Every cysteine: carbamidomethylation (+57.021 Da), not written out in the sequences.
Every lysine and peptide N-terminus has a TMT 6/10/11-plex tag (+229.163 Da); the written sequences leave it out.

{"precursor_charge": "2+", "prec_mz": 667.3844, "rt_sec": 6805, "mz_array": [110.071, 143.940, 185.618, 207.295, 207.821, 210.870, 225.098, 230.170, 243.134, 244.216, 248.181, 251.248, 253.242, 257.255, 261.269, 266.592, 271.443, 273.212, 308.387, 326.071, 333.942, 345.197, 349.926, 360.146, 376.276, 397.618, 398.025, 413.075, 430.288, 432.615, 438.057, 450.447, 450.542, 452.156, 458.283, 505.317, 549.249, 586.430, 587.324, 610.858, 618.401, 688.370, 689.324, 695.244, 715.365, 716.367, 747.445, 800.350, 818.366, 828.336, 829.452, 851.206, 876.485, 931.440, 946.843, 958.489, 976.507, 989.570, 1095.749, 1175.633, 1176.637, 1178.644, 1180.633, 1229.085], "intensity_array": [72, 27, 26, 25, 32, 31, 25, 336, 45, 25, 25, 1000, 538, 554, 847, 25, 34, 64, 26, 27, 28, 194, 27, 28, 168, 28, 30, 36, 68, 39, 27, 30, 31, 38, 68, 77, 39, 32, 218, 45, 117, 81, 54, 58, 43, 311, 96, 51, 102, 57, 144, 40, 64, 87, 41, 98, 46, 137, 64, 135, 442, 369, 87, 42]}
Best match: DLEELEK (50%); else DIEELEK (50%)
Measured neutral mass: 1332.754 Da
Peak labels for the first candidate: 230.170 is cleaved tag, 345.197 is b1, 376.276 is y1, 430.288 is a2, 458.283 is b2, 505.317 is y2, 587.324 is b3, 618.401 is y3, 688.370 is a4, 716.367 is b4, 747.445 is y4, 829.452 is b5, 876.485 is y5, 958.489 is b6, 989.570 is y6

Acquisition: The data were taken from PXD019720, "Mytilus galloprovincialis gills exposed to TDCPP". The specimen is from Mytilus galloprovincialis. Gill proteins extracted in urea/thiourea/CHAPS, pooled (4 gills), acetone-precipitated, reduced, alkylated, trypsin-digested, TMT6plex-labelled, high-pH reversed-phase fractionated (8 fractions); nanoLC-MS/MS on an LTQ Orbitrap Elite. Experimental condition: run type: fraction series; material: gills; mixed conditions: control, solvent control (acetone) and TDCPP 10 µg/L at 7 and 28 days; extract: high pH reversed-phase peptide fraction; fraction: fraction 1. Protease used: trypsin. The mass spectrometer was LTQ Orbitrap Elite.